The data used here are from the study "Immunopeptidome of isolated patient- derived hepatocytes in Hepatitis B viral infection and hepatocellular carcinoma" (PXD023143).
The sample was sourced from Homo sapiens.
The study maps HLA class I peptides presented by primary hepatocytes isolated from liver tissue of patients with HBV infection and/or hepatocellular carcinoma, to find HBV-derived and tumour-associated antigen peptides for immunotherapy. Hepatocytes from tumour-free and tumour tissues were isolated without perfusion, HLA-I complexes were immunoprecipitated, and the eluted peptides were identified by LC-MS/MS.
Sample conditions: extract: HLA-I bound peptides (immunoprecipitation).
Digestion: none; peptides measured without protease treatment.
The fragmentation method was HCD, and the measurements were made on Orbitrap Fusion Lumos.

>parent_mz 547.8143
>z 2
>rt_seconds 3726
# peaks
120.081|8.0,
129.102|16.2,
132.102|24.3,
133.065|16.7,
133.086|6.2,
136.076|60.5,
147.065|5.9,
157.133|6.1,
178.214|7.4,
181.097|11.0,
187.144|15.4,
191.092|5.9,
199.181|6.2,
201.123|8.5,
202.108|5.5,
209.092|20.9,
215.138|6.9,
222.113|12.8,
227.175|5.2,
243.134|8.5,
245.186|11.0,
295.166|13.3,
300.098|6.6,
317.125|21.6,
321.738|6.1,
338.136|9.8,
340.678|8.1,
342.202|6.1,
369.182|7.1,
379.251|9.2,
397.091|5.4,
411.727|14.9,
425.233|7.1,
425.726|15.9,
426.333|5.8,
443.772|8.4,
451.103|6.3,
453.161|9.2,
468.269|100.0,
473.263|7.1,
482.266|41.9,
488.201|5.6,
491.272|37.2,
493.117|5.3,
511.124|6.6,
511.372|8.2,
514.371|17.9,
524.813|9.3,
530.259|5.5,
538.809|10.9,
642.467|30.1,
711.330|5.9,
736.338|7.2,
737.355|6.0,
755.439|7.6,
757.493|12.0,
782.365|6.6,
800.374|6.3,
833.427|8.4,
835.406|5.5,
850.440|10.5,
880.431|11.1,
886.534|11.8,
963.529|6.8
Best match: (pyro)-QPEDKRLLL (0.99)
Elemental formula: C49H83N13O15; Monoisotopic mass: 1093.6132 Da; Share of listed intensity explained: 37%; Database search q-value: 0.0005; From protein: Integrin alpha-6 (ITGA6, P23229); Residues: 55-63; Taxon: Homo sapiens; Measured neutral mass: 1093.614 Da; Residues the ladder does not order: Q1-P2
Marked peaks: 482.266 is b8++, 642.467 is y5, 132.102 is y1, 209.092 is b2, 514.371 is y4, 425.726 is b7++, 757.493 is y6, 886.534 is y7, 181.097 is a2, 245.186 is y2, 538.809 is parent-H2O++, 850.440 is b7, 338.136 is b3, 379.251 is y6++, 453.161 is b4, 443.772 is y7++, 511.372 is int. KRLL, 473.263 is b8-H2O++, 369.182 is b6++, 963.529 is b8, 321.738 is y5++, 737.355 is b6, 227.175 is y2-H2O